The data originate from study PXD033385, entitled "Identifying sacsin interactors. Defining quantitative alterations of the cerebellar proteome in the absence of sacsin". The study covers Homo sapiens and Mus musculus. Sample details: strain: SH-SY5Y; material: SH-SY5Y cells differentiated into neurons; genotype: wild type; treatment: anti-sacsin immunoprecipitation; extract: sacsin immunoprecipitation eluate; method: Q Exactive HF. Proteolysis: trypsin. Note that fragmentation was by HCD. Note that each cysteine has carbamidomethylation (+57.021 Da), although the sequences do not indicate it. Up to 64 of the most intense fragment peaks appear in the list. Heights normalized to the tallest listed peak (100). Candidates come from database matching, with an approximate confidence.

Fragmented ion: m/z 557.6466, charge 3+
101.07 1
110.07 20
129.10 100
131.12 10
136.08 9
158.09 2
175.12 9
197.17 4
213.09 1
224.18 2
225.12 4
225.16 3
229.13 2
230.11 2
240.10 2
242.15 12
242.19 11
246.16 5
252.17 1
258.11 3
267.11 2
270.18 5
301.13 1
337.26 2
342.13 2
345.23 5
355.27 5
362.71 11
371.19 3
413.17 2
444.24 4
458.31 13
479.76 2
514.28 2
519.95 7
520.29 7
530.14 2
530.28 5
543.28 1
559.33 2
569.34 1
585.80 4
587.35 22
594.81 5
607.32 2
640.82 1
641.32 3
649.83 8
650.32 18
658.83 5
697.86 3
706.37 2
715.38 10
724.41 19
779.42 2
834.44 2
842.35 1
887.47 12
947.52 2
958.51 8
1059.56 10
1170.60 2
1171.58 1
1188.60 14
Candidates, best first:
* LKLQETAYHELVAR: very strong, 99%
Chemical formula: C75H123N21O22 | Calculated mass: 1669.9152 Da | Mass error: +1.7 ppm | Explained intensity: 67% | Bond coverage: 13 of 13 | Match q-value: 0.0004 | Observed mass: 1669.918 Da | Order not fixed by the main ion series: none
Annotation:
101.07 1 Q immonium
110.07 20 H immonium
129.10 100 unassigned
131.12 10 unassigned
136.08 9 Y immonium
158.09 2 y(1)-NH3
175.12 9 y(1)
197.17 4 unassigned
213.09 1 unassigned
224.18 2 b(2)-H2O
225.12 4 unassigned
225.16 3 b(2)-NH3
229.13 2 y(2)-NH3
230.11 2 internal QE-CO
240.10 2 internal QE-H2O
242.15 12 internal LQ
242.19 11 b(2)
246.16 5 y(2)
252.17 1 unassigned
258.11 3 internal QE
267.11 2 internal HE
270.18 5 unassigned
301.13 1 internal YH
337.26 2 b(3)-H2O
342.13 2 unassigned
345.23 5 y(3)
355.27 5 b(3)
362.71 11 y(6) 2+
371.19 3 internal LQE
413.17 2 unassigned
444.24 4 y(7) 2+
458.31 13 y(4)
479.76 2 y(8) 2+
514.28 2 unassigned
519.95 7 y(13) 3+
520.29 7 y(13) 3+ isotope
530.14 2 unassigned
530.28 5 y(9) 2+
543.28 1 unassigned
559.33 2 unassigned
569.34 1 y(5)-H2O
585.80 4 y(10)-H2O 2+
587.35 22 y(5)
594.81 5 y(10) 2+
607.32 2 b(10) 2+
640.82 1 unassigned
641.32 3 unassigned
649.83 8 y(11)-H2O 2+
650.32 18 y(11)-NH3 2+
658.83 5 y(11) 2+
697.86 3 unassigned
706.37 2 y(12)-H2O 2+
715.38 10 y(12) 2+
724.41 19 y(6)
779.42 2 y(13) 2+
834.44 2 unassigned
842.35 1 unassigned
887.47 12 y(7)
947.52 2 b(8)
958.51 8 y(8)
1059.56 10 y(9)
1170.60 2 y(10)-H2O
1171.58 1 y(10)-NH3
1188.60 14 y(10)